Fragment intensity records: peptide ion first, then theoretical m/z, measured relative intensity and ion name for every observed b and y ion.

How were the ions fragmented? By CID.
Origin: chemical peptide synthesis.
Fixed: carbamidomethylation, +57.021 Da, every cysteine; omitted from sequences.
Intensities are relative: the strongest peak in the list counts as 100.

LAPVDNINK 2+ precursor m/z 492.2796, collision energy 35
400.219 = 100 y7++
799.431 = 12 y7+
185.128 = 3 b2+
435.738 = 1 y8++

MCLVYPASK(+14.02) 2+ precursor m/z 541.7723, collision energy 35
791.466 = 100 y7+
579.314 = 68 y5+
678.382 = 59 y6+
292.078 = 46 b2+
405.162 = 40 b3+
504.231 = 33 b4+
476.252 = 31 y8++
416.250 = 23 y4+
667.294 = 11 b5+
951.497 = 8 y8+

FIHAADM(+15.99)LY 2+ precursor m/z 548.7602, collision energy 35
836.361 = 100 y7+
540.293 = 87 b5+
261.160 = 67 b2+
915.439 = 23 b8+
182.081 = 20 y1+
458.223 = 20 b8++
475.226 = 17 y8++
295.165 = 7 y2+
418.684 = 7 y7++
802.355 = 7 b7+
949.445 = 7 y8+
235.132 = 3 b4++
401.681 = 3 b7++

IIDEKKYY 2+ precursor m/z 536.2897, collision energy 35
845.404 = 100 y6+
423.206 = 37 y6++
479.748 = 33 y7++
445.753 = 19 b7++
227.175 = 17 b2+
730.377 = 17 y5+
727.435 = 13 b6+
345.145 = 12 y2+
601.334 = 12 y4+
471.245 = 10 b4+
890.498 = 10 b7+
342.202 = 9 b3+
473.239 = 9 y3+
958.488 = 6 y7+
182.081 = 5 y1+
599.340 = 5 b5+
365.692 = 4 y5++

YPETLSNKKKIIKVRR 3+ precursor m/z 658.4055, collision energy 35
604.298 = 100 b5+
857.047 = 55 y14++
792.525 = 40 y13++
685.459 = 19 y11++
742.001 = 19 y12++
900.049 = 15 b15++
905.573 = 14 y15++
772.464 = 5 b13++
558.383 = 4 y4+
641.943 = 4 y10++
390.166 = 3 b3+
651.874 = 3 b11++
261.123 = 2 b2+
456.827 = 2 y7++
491.214 = 2 b4+
520.874 = 2 y8++
584.922 = 2 y9++
708.417 = 2 b12++
784.552 = 2 y6+
430.288 = 1 y3+
595.332 = 1 b10++
671.468 = 1 y5+

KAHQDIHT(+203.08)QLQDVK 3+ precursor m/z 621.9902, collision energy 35
809.895 = 100 b12++
580.284 = 65 b5+
246.181 = 46 y2+
642.843 = 45 y9++
832.916 = 18 y12++
868.434 = 14 y13++
700.357 = 8 y10++
586.301 = 7 y8++
602.351 = 7 y5+
859.429 = 7 b13++
567.781 = 5 b8++
415.717 = 4 b7++
489.267 = 3 y4+
693.368 = 3 b6+
1034.536 = 3 y7+
200.139 = 2 b2+
465.257 = 2 b4+
337.198 = 1 b3+
361.208 = 1 y3+
517.772 = 1 y7++
688.352 = 1 b10++
730.409 = 1 y6+
764.386 = 1 y11++

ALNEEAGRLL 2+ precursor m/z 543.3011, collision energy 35
477.754 = 100 b9++
421.212 = 44 b8++
841.416 = 44 b8+
458.309 = 40 y4+
529.346 = 38 y5+
451.241 = 32 y8++
658.388 = 25 y6+
245.186 = 23 y2+
954.500 = 20 b9+
901.474 = 19 y8+
628.294 = 18 b6+
428.214 = 14 b4+
557.257 = 11 b5+
787.431 = 11 y7+
401.287 = 8 y3+
185.128 = 5 b2+
299.171 = 5 b3+
507.783 = 5 y9++
685.315 = 3 b7+

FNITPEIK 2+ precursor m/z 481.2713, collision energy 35
700.424 = 100 y6+
587.340 = 85 y5+
262.119 = 81 b2+
486.292 = 51 y4+
375.203 = 26 b3+
260.197 = 16 y2+
814.467 = 10 y7+
702.346 = 9 b6+
815.430 = 7 b7+
147.113 = 2 y1+
350.716 = 2 y6++

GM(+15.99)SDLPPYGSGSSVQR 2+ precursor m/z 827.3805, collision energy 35
1134.554 = 100 y11+
567.781 = 73 y11++
520.207 = 24 b5+
777.385 = 13 y8+
1037.501 = 9 y10+
877.376 = 7 b8+
624.323 = 6 y12++
633.331 = 6 y6+
720.363 = 5 y7+
725.352 = 5 y14++
1247.638 = 5 y12+
389.196 = 3 y8++
407.123 = 3 b4+
489.278 = 3 y4+
576.310 = 3 y5+
934.398 = 3 b9+
1021.430 = 3 b10+
303.178 = 2 y2+
519.254 = 2 y10++
617.260 = 2 b6+
681.836 = 2 y13++
798.870 = 2 y15++
940.448 = 2 y9+
1351.583 = 2 b14+
1479.642 = 2 b15+
714.313 = 1 b7+
1165.483 = 1 b12+
1449.697 = 1 y14+

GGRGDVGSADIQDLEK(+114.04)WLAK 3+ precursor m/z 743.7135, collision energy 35
872.386 = 100 b10+
1006.495 = 75 b18++
888.494 = 58 y6+
1116.605 = 54 y8+
679.377 = 49 y10++
985.470 = 49 b11+
517.313 = 42 y4+
614.781 = 41 b13++
759.451 = 40 y5+
1042.014 = 34 b19++
856.914 = 30 b16++
1001.578 = 29 y7+
542.268 = 28 b6+
1244.663 = 25 y9+
436.696 = 24 b10++
686.322 = 22 b8+
893.970 = 22 y15++
949.953 = 21 b17++
1113.528 = 21 b12+
1228.555 = 21 b13+
671.323 = 20 b14++
757.359 = 20 b9+
443.200 = 18 b5+
331.234 = 16 y3+
501.293 = 15 y7++
558.806 = 12 y8++
599.290 = 12 b7+
622.835 = 12 y9++
557.268 = 11 b12++
493.239 = 10 b11++
1470.682 = 10 b15+
218.150 = 7 y2+
772.409 = 7 y12++
1341.639 = 7 b14+
844.436 = 6 y14++
444.751 = 5 y6++
1058.045 = 4 y18++
271.151 = 3 b3+
300.148 = 3 b7++
815.925 = 3 y13++
951.484 = 3 y16++
1357.747 = 3 y10+
343.664 = 2 b8++
379.183 = 2 b9++
735.845 = 2 b15++
979.995 = 2 y17++
1472.774 = 2 y11+
259.160 = 1 y4++
328.173 = 1 b4+
380.229 = 1 y5++

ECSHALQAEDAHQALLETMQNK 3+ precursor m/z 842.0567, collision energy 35
692.356 = 100 y12++
970.481 = 86 y17++
1047.550 = 83 y9+
750.345 = 77 y6+
976.513 = 75 y8+
1005.999 = 69 y18++
739.310 = 62 b13++
863.429 = 59 y7+
1175.609 = 56 y10+
774.828 = 53 b14++
621.302 = 52 y5+
1141.458 = 47 b10+
952.434 = 45 b17++
1118.045 = 45 y20++
814.391 = 41 y14++
656.838 = 33 y11++
675.281 = 31 b12++
887.912 = 30 b16++
831.370 = 28 b15++
1074.529 = 25 y19++
849.909 = 23 y15++
826.351 = 22 b7+
913.939 = 22 y16++
1189.529 = 22 b21++
520.255 = 20 y4+
1212.495 = 20 b11+
698.293 = 19 b6+
1002.958 = 17 b18++
1132.507 = 17 b20++
585.209 = 14 b5+
1026.431 = 14 b9+
1068.478 = 14 b19++
897.388 = 12 b8+
588.308 = 9 y10++
261.156 = 8 y2+
389.214 = 8 y3+
432.218 = 8 y7++
514.171 = 8 b4+
606.751 = 8 b11++
571.233 = 6 b10++
1349.554 = 6 b12+
449.198 = 5 b8++
513.719 = 5 b9++
524.279 = 5 y9++
1198.060 = 5 y21++
1312.668 = 5 y11+
1383.705 = 5 y12+
311.155 = 3 y5++
375.676 = 3 y6++
413.679 = 3 b7++
290.081 = 2 b2+
377.113 = 2 b3+

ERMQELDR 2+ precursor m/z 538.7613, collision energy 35
474.240 = 100 y7++
902.404 = 83 b7+
175.119 = 34 y1+
403.230 = 24 y3+
791.372 = 21 y6+
674.293 = 20 b5+
532.273 = 8 y4+
787.377 = 7 b6+
660.331 = 6 y5+
286.151 = 5 b2+
290.146 = 5 y2+
417.191 = 4 b3+
545.250 = 4 b4+
273.129 = 3 b4++

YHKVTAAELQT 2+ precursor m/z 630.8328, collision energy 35
571.304 = 100 b10++
1013.541 = 22 b9+
900.457 = 16 b8+
960.536 = 16 y9+
301.130 = 15 b2+
771.415 = 13 b7+
507.274 = 10 b9++
528.293 = 9 b4+
549.301 = 7 y10++
700.378 = 6 b6+
490.251 = 4 y4+
248.124 = 3 y2+
361.208 = 3 y3+
429.224 = 3 b3+
450.732 = 3 b8++
561.288 = 3 y5+
733.373 = 3 y7+
832.441 = 3 y8+

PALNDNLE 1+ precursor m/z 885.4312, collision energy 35
738.378 = 100 b7+
511.251 = 88 b5+
717.341 = 32 y6+
625.294 = 22 b6+
396.224 = 18 b4+
604.257 = 12 y5+
788.378 = 10 y7+
282.181 = 4 b3+
490.214 = 1 y4+